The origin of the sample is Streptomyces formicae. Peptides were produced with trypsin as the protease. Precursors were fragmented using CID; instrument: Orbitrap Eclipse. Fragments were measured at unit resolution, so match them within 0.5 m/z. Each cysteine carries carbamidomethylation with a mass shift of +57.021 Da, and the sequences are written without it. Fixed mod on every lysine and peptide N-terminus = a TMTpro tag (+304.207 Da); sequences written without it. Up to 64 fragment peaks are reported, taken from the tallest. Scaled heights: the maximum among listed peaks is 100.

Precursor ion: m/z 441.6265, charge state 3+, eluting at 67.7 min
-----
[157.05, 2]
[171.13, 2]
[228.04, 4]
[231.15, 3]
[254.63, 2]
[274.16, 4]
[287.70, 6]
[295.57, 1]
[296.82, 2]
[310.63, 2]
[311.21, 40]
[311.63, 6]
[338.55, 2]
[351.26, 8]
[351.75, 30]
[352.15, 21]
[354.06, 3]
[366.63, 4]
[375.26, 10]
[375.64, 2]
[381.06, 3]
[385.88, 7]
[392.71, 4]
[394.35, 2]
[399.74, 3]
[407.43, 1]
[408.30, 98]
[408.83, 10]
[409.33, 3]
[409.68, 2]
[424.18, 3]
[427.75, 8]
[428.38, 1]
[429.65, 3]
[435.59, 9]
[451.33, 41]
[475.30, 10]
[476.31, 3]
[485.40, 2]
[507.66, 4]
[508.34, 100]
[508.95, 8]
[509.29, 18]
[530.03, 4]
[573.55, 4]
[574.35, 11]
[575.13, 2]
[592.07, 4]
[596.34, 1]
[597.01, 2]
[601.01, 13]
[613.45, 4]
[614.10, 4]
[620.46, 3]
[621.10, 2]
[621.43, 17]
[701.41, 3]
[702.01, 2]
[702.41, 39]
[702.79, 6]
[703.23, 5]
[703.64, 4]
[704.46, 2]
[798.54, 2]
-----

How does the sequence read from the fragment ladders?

Precursor m/z 441.6265, charge 3+, neutral mass 1321.858 Da.

y-ion ladder, read starting at the C-terminus, from H2O plus a proton (19.018):
y1 451.33: +432.31 = K(+304.21)
y2 508.34: +57.01 = G
y3 621.43: +113.09 = L/I
Remaining mass between the last y ion and MH+: 701.43 = a stretch of undetermined residues

b fragments, read from the N-terminus, starting with one proton (1.007):
b2 475.30: +474.29 = a mass that would fit A + V, or G + L/I, after taking off the terminal +304.21
b3 574.35: +99.05 = V
b4 702.41: +128.06 = Q
Difference between MH+ less water and the last b ion: 602.44 = a stretch of undetermined residues

These singly charged ions give only part of the sequence: [474.29]VQLGK. L stands for leucine or isoleucine, which have the same mass.

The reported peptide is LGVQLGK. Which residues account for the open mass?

474.29 = [TMTpro]-LG (calculated 474.313)
The whole peptide comes to 1321.858 Da, against 1321.858 measured.

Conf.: 0.99
Matched peaks: 451.33 y1; 508.34 y2; 621.43 y3; 311.21 y3 2+; 375.26 y4 2+; 475.30 b2; 574.35 b3; 702.41 b4; 351.75 b4 2+; 408.30 b5 2+; 435.59 prec-H2O 3+; 476.31 b2 M+1